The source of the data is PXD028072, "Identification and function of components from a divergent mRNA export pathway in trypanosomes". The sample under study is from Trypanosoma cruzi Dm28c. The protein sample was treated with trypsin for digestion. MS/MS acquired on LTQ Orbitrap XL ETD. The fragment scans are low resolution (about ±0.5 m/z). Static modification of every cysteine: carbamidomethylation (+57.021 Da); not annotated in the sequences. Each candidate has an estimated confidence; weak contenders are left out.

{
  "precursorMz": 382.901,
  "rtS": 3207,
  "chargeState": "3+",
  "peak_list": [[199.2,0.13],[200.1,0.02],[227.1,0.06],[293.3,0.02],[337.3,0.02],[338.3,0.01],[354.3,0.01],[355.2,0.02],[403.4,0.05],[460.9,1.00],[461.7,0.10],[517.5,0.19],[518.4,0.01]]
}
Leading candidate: LIDFLEIKR (fairly high, 90%)
Modifications: none
Elemental formula: C54H91N13O14
Theoretical neutral mass: 1145.6808 Da
Explained intensity: 87%
Cleavages seen: 3 of 8
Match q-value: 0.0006
Protein match: RNA helicase (TCDM_06568, V5BGF4)
Protein positions: 79-87
Fragment matches:
y(7)(2+)	460.9
y(8)(2+)	517.5
a(2)	199.2
b(2)	227.1
y(6)(2+)	403.4